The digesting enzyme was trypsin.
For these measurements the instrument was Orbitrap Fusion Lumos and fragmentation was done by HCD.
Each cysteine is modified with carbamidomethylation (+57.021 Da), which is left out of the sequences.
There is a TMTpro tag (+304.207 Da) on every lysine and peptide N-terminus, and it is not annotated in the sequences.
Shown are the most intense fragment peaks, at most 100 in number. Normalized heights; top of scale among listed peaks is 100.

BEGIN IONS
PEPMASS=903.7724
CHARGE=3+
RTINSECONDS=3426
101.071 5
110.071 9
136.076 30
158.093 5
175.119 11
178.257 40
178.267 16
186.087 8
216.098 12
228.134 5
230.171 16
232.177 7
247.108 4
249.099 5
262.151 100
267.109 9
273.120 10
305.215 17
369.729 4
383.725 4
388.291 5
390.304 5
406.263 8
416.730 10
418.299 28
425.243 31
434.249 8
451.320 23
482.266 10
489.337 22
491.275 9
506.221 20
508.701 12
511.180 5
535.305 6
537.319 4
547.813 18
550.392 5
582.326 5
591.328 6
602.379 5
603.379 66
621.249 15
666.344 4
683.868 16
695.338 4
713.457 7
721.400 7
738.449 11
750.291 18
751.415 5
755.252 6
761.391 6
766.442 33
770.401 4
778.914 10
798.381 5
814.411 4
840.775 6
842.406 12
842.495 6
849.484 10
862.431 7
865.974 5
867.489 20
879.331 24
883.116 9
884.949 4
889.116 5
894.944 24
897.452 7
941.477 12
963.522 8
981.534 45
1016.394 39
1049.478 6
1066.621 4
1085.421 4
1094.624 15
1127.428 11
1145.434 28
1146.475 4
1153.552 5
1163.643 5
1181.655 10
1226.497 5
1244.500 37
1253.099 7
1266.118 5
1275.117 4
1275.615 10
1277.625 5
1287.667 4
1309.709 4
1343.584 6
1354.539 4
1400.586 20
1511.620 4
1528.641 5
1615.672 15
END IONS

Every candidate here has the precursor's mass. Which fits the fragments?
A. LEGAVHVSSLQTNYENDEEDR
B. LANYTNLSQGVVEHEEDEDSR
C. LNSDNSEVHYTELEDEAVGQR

Option B. Matched b and y fragment ions: 2 for A, 23 for B and 2 for C.

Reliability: 0.99
Assigned peaks: 175.12 = y(1); 262.15 = y(2); 506.22 = y(4); 621.25 = y(5); 750.29 = y(6); 879.33 = y(7); 1016.39 = y(8); 508.70 = y(8)^2; 1145.43 = y(9); 1244.50 = y(10); 1343.58 = y(11); 1400.59 = y(12); 1528.64 = y(13); 1615.67 = y(14); 418.30 = b(1); 489.34 = b(2); 603.38 = b(3); 766.44 = b(4); 867.49 = b(5); 981.53 = b(6); 1094.62 = b(7); 1181.66 = b(8); 1309.71 = b(9); 158.09 = y(1)-NH3; 1127.43 = y(9)-H2O; 1226.50 = y(10)-H2O; 1511.62 = y(13)-NH3; 849.48 = b(5)-H2O; 963.52 = b(6)-H2O; 1163.64 = b(8)-H2O; 390.30 = a(1); 738.45 = a(4); 1066.62 = a(7); 186.09 = internal AN; 216.10 = internal TN; 228.13 = internal NL; 249.10 = internal EH-H2O; 267.11 = internal EH; 273.12 = internal SQG; 511.18 = internal HEED; 101.07 = Imm-Q; 110.07 = Imm-H; 136.08 = Imm-Y; 305.22 = whole tag